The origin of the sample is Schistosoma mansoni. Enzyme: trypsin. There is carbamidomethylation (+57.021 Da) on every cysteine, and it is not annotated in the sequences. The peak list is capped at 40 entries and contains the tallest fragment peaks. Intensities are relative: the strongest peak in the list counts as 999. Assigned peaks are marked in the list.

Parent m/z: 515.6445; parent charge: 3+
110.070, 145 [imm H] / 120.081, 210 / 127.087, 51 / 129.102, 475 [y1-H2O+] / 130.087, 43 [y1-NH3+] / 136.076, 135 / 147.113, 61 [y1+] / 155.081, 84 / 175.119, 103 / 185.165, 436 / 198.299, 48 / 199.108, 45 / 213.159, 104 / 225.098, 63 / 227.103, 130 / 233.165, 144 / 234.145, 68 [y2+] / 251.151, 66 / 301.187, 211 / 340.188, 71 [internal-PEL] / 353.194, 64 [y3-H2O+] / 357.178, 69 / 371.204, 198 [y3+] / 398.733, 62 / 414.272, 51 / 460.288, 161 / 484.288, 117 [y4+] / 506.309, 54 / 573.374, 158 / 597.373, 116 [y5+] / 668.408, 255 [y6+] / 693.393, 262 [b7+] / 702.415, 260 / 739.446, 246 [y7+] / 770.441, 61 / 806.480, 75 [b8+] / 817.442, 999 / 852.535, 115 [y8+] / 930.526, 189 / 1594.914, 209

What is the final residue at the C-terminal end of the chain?
Lysine (K)

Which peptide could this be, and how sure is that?
LKGPAPELAALIHSK (secure)

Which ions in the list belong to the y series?
y1, y2, y3, y4, y5, y6, y7 and y8.

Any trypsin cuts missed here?
1, namely after K2.

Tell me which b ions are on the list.
b7 and b8.

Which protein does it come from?
Galectin domain-containing protein (A0A3Q0KNB5), residues 540 to 554 (other genes whose proteins hold it: 1).